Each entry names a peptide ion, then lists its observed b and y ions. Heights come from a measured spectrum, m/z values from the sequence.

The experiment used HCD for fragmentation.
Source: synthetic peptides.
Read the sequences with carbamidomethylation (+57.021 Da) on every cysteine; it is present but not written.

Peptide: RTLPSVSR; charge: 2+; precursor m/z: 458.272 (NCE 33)
175.119 999 y1+
258.156 70 b2+
262.151 60 y2+
273.156 110 y5++
371.240 270 b3+
448.251 40 y4+
545.304 869 y5+
555.325 470 b5+
654.393 370 b6+
658.388 549 y6+
741.425 470 b7+
759.436 879 y7+

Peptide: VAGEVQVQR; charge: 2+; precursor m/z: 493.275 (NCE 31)
171.113 430 b2+
175.119 220 y1+
228.134 140 b3+
265.656 10 y4++
303.178 120 y2+
315.190 30 y5++
357.177 160 b4+
402.246 150 y3+
408.222 10 y7++
443.741 50 y8++
530.305 360 y4+
629.373 410 y5+
758.416 100 y6+
815.437 999 y7+
886.474 420 y8+

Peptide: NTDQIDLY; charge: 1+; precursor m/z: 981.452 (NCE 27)
216.098 390 b2+
295.165 30 y2+
331.125 160 b3+
459.183 999 b4+
523.276 20 y4+
572.267 430 b5+
687.294 450 b6+
800.378 190 b7+

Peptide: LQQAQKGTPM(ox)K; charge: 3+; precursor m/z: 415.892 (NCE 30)
147.113 319 y1+
196.104 28 y3++
242.150 583 b2+
294.148 139 y2+
339.186 125 y6++
370.208 125 b3+
391.201 999 y3+
403.215 55 y7++
428.238 69 b8++
438.734 264 y8++
441.246 97 b4+
492.249 111 y4+
502.763 402 y9++
549.270 694 y5+
566.793 264 y10++
569.304 42 b5+
677.365 278 y6+
805.424 97 y7+
876.461 166 y8+
1004.519 28 y9+